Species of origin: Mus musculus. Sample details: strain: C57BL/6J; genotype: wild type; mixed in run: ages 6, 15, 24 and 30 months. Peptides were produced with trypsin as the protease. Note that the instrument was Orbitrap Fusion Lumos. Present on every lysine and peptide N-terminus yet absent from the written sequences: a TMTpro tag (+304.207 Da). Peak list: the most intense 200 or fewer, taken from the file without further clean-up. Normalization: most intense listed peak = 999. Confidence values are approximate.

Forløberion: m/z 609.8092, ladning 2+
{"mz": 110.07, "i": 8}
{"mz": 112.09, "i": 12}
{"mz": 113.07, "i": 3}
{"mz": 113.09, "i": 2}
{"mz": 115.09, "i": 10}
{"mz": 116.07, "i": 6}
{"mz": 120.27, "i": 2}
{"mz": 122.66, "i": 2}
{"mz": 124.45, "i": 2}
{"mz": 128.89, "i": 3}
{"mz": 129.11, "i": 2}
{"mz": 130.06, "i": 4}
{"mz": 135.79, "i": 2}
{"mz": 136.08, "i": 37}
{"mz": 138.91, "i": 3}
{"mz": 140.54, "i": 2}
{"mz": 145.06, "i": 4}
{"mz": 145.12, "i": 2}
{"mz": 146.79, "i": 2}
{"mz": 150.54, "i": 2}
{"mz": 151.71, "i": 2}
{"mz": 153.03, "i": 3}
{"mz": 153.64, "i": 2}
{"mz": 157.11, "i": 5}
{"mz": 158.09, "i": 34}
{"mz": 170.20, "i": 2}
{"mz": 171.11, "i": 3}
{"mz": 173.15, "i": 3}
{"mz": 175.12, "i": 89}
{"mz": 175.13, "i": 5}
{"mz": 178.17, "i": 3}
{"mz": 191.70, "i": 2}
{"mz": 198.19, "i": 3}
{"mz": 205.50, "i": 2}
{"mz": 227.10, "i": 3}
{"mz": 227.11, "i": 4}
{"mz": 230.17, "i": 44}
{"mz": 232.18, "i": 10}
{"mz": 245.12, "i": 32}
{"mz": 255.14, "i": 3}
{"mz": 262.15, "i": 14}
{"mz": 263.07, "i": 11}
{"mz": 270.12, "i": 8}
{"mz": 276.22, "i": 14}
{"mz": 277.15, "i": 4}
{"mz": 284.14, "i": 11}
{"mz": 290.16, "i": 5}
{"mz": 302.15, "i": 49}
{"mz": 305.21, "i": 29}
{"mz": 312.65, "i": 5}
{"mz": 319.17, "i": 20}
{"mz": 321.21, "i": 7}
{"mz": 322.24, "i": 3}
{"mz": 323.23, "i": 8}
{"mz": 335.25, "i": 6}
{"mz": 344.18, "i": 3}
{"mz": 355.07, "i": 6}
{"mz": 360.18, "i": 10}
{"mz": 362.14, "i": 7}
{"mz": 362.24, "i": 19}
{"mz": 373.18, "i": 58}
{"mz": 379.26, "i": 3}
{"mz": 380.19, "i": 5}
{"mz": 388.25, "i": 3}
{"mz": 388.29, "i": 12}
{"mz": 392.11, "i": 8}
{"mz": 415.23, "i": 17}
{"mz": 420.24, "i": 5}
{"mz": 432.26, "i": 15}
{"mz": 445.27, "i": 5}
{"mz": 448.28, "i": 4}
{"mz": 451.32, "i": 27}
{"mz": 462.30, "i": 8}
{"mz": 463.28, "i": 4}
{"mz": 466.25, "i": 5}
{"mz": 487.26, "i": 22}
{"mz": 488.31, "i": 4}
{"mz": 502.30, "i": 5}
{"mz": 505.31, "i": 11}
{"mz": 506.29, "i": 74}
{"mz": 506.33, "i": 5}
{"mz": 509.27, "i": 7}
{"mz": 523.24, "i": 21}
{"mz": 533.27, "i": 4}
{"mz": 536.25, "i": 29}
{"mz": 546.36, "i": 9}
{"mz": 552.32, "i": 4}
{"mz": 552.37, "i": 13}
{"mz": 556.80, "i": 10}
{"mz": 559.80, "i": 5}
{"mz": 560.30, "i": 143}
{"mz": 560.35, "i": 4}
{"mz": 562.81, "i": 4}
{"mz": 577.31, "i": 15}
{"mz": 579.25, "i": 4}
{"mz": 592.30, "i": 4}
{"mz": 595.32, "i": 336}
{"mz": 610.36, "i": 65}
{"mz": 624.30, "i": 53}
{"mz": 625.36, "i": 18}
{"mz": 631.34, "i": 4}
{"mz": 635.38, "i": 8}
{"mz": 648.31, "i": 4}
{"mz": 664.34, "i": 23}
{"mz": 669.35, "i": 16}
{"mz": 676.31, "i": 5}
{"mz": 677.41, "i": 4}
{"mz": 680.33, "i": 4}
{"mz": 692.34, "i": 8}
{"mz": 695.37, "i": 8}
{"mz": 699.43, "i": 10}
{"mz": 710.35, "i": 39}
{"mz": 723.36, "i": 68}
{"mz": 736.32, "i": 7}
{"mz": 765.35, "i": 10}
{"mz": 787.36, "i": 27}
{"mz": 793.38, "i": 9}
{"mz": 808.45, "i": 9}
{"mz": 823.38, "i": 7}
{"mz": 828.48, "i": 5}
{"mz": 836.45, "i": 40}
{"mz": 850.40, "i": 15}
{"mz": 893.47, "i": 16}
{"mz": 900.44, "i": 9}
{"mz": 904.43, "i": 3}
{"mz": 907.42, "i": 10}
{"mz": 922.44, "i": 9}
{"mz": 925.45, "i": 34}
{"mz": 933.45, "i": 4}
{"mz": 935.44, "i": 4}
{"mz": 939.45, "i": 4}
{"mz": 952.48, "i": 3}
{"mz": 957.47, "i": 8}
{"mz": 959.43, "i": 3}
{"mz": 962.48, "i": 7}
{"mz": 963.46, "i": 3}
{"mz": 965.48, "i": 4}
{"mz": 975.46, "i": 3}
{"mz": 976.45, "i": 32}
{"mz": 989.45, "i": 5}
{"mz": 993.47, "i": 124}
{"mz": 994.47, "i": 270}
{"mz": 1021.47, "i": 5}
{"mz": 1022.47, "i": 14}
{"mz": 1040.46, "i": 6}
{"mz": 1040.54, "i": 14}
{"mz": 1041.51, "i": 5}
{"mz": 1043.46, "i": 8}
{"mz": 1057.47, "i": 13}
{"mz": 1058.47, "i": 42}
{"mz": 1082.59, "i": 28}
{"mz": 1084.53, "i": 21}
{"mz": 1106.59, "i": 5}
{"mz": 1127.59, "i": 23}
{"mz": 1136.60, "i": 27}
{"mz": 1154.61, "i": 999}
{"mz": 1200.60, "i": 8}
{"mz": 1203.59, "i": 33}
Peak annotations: 175.12 = y1+ +R, 262.15 = y2+ +S, 319.17 = y3+ +G, 432.26 = y4+ +L, 595.32 = y5+ +Y, 710.35 = y6+ +D, 362.24 = b1+ +G, 509.27 = b2+ +M[+15.9949], 624.30 = b3+ +D, 787.36 = b4+ +Y, 900.44 = b5+ +L, 957.47 = b6+ +G, 157.11 = y1-H2O+, 158.09 = y1-NH3+, 245.12 = y2-NH3+, 302.15 = y3-NH3+, 415.23 = y4-NH3+, 577.31 = y5-H2O+, 692.34 = y6-H2O+, 793.38 = y7-CH4SO+, 445.27 = b2-CH4SO+, 560.30 = b3-CH4SO+, 723.36 = b4-CH4SO+, 836.45 = b5-CH4SO+, 893.47 = b6-CH4SO+, 939.45 = b6-H2O+, 112.09 = R-NH3 immonium, 129.11 = R immonium, 136.08 = Y immonium, 305.21 = whole tag, 113.09 = R-NH3 immonium isotope
Possible sequences:
1. GM[+15.9949]DYLGSR - 0.99
Calculated mass: 1217.6035 Da
Mass error: +0.3 ppm
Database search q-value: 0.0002
Protein match: Tyrosine-protein kinase JAK1 (Jak1, P52332)
Taxon: Mus musculus
Neutral mass: 1217.604 Da
Residues whose order the peaks leave open: none